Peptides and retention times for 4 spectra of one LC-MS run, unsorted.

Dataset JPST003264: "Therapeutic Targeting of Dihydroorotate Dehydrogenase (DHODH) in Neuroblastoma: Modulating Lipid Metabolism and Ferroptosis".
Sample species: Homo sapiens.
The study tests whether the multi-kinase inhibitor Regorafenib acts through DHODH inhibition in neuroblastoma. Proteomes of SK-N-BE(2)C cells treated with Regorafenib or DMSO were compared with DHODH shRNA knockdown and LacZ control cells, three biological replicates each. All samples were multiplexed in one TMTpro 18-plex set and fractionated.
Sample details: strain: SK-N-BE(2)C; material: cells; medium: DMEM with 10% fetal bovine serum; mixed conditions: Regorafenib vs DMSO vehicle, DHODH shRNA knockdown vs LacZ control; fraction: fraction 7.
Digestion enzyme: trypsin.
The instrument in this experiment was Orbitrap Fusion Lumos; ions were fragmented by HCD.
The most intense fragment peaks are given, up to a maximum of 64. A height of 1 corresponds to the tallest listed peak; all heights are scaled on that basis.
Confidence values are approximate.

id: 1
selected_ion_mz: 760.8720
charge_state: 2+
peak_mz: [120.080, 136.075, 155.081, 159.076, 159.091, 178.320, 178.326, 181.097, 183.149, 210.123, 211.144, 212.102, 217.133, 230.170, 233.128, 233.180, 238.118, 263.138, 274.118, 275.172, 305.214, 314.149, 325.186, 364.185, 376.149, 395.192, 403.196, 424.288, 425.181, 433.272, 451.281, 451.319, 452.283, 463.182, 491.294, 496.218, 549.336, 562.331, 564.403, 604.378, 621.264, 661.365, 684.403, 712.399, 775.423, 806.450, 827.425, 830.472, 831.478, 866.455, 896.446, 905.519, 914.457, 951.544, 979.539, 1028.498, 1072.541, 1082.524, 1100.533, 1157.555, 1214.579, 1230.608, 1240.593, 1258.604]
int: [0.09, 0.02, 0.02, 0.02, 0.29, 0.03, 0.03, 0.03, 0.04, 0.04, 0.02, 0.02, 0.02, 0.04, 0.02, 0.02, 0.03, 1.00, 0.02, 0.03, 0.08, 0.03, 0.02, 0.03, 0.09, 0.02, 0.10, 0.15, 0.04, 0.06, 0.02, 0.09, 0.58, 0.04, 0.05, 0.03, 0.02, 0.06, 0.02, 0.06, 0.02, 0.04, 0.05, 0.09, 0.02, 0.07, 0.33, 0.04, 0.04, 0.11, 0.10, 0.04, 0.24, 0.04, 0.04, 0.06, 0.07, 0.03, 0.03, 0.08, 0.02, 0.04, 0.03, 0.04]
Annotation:
ion	m/z
y2+ +PF	263.138
y3+ +T	364.185
b1+ +[TMTpro]-F	452.283
b2+ +P	549.336
b3+ +Y	712.399
b4+ +D	827.425
b5+ +S	914.457
b6+ +W	1100.533
b7+ +G	1157.555
b8+ +T	1258.604
y4-H2O+	403.196
b5-H2O+	896.446
b6-H2O+	1082.524
b8-H2O+	1240.593
a1+	424.288
a3+	684.403
a6+	1072.541
a8+	1230.608
int. GT	159.076
int. SW	274.118
int. PYD	376.149
int. PYDS	463.182
immonium F	120.080
immonium Y	136.075
immonium W	159.091
tag ion	305.214
Peptide call: [TMTpro]-FPYDSWGTPF
Match probability: 0.99
Competing matches: none
Eluted at 66.5 min

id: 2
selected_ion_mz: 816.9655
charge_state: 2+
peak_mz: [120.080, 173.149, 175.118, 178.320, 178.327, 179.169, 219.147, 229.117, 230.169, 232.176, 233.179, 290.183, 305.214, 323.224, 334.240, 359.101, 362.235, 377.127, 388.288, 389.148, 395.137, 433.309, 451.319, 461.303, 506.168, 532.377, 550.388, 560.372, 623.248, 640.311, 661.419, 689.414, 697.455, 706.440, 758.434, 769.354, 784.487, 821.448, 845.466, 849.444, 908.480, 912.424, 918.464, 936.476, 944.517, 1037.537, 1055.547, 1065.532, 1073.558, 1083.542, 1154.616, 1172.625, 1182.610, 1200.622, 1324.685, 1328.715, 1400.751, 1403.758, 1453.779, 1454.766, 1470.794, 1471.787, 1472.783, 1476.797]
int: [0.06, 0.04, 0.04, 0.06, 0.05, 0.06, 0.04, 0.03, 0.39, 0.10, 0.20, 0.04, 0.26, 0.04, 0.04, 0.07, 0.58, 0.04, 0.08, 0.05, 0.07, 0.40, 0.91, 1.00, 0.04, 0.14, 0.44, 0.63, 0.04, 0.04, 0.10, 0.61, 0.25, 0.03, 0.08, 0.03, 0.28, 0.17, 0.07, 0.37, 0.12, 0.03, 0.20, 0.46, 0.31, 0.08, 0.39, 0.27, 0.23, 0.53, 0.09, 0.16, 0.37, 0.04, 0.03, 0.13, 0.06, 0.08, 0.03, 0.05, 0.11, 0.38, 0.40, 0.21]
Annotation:
ion	m/z
y1+ +K[TMTpro]	451.319
y2+ +V	550.388
y3+ +F	697.455
y4+ +S	784.487
y5+ +C[Carbamidomethyl]	944.517
y6+ +E	1073.558
y7+ +V	1172.625
b1+ +[TMTpro]-G	362.235
b2+ +V	461.303
b3+ +V	560.372
b4+ +E	689.414
b5+ +C[Carbamidomethyl]	849.444
b6+ +S	936.476
b7+ +F	1083.542
b8+ +V	1182.610
y6-H2O+	1055.547
y7-H2O+	1154.616
b6-H2O+	918.464
b7-H2O+	1065.532
a1+	334.240
a2+	433.309
a3+	532.377
a4+	661.419
a5+	821.448
a6+	908.480
int. VE	229.117
int. C[Carbamidomethyl]SF-H2O	377.127
int. VEC[Carbamidomethyl]	389.148
int. C[Carbamidomethyl]SF	395.137
immonium F	120.080
tag ion	305.214
Peptide call: [TMTpro]-GVVEC[Carbamidomethyl]SFVK[TMTpro]
Match probability: 0.99
Competing matches: none
Eluted at 49.5 min

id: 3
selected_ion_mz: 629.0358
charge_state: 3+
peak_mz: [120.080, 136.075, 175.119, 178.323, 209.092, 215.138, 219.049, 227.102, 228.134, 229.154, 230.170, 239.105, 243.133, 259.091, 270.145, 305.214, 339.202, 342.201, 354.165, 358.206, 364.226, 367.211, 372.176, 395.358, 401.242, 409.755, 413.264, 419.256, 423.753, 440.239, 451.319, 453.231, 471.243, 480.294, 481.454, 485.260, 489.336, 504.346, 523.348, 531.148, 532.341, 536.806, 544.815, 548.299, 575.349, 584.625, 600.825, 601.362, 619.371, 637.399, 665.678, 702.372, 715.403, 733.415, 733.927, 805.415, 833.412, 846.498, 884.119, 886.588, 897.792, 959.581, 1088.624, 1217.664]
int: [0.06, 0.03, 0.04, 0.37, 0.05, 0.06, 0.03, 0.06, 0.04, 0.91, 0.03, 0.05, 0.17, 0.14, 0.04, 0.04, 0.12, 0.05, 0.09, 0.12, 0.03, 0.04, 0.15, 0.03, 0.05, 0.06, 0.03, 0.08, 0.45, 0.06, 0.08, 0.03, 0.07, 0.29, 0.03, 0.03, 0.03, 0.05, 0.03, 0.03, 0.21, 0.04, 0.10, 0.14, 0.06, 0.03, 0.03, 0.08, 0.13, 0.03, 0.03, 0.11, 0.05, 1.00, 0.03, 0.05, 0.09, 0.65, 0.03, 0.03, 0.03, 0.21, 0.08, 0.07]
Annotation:
ion	m/z
y2+ +PL	229.154
b2+ +[TMTpro]-GG	419.256
b3+ +I	532.341
b4+ +S	619.371
b5+ +N	733.415
b6+ +I	846.498
b7+ +L	959.581
b8+ +E	1088.624
b9+ +E	1217.664
y3-H2O+	339.202
b2-H2O+	401.242
b4-H2O+	601.362
b5-H2O+	715.403
a3+	504.346
int. LE-CO	215.138
int. NI	228.134
int. LE	243.133
int. EE	259.091
int. ELV	342.201
int. LEE-H2O	354.165
int. LEE	372.176
int. EELV	471.243
int. ILEE	485.260
tag ion	305.214
Peptide call: [TMTpro]-GGISNILEELVVQPL
Match probability: 0.99
Competing matches: none
Eluted at 69.5 min

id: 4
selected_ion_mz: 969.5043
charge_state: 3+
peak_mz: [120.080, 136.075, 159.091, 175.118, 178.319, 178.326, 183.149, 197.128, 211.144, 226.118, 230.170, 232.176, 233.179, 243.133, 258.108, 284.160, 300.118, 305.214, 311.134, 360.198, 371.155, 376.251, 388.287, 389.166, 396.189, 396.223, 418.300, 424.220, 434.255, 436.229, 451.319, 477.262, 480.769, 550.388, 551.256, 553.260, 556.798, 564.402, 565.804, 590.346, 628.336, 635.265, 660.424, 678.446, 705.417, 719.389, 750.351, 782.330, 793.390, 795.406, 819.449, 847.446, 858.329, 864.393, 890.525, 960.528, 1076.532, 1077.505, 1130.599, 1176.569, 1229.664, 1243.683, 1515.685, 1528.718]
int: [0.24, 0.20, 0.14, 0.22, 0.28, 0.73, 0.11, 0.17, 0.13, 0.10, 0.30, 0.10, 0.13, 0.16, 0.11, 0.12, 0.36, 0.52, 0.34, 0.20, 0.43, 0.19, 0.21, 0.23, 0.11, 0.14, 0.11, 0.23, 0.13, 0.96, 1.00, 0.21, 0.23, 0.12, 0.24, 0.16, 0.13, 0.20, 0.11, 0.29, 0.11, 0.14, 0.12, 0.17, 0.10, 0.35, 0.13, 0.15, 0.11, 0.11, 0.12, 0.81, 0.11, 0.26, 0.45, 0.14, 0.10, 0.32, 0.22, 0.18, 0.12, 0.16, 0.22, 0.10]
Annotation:
ion	m/z
y1+ +R	175.118
y4+ +GFG	436.229
y5+ +N[Deamidated]	551.256
y7+ +AQ	750.351
y8+ +N	864.393
y10+ +NV	1077.505
y11+ +V	1176.569
b2+ +[TMTpro]-GD	477.262
b3+ +L	590.346
b4+ +E	719.389
b5+ +Q	847.446
b6+ +L	960.528
y14-NH3+	1515.685
b8-H2O+	1130.599
b9-H2O+	1243.683
a5+	819.449
immonium F	120.080
tag ion	305.214
Peptide call: [TMTpro]-GDLEQLTSLLQNNVNVNAQN[Deamidated]GFGR
Match probability: 0.99
Competing matches: none
Eluted at 64.6 min